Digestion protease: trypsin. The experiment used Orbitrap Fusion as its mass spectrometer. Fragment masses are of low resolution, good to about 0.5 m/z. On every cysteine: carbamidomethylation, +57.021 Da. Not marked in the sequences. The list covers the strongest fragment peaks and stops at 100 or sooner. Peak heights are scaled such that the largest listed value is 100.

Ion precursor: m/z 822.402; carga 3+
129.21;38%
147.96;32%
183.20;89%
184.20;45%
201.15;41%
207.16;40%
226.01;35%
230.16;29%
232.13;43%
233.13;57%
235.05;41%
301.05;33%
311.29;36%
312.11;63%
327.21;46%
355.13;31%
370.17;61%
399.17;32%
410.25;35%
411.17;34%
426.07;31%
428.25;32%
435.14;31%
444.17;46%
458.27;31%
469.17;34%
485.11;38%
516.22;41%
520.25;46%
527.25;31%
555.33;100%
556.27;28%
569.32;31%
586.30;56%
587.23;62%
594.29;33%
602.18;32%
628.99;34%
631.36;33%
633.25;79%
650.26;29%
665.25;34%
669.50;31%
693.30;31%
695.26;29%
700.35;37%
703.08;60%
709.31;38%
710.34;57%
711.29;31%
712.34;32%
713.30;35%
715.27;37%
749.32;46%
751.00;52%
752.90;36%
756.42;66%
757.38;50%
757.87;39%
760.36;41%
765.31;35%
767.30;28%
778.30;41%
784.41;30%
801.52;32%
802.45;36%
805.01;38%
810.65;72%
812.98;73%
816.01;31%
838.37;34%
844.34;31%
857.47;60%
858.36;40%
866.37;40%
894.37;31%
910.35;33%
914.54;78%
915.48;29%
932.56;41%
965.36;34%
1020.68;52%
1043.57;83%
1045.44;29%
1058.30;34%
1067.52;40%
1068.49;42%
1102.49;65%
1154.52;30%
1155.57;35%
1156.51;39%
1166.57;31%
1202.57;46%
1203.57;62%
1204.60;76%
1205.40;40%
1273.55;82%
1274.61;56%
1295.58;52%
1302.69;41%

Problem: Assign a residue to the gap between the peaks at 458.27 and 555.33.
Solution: It works out to 97.06, which fits proline (P) (residue mass 97.05).

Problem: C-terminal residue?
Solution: That is arginine (R).

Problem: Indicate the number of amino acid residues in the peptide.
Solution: Length: 24 residues.

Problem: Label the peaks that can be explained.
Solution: {"232.13": "y2", "458.27": "y4", "555.33": "y5", "669.50": "y6", "756.42": "y7", "857.47": "y8", "914.54": "y9", "1043.57": "y10", "1273.55": "y12", "760.36": "y14++", "301.05": "b3", "805.01": "b16++", "327.21": "y3-H2O", "1154.52": "y11-H2O", "767.30": "b15-H2O++", "858.36": "y8 isotope", "915.48": "y9 isotope", "1274.61": "y12 isotope"}

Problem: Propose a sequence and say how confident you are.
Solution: NSVSVSSNNGFVTEEGTSNPLLGR
Est. probability: 99%

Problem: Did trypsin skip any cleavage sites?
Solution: Zero.

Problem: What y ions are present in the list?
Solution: y2, y4, y5, y6, y7, y8, y9, y10, y12 and y14.

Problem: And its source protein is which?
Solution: Beta-ketoacyl synthase (Tery_3821, Q10Y09), residues 911 to 934.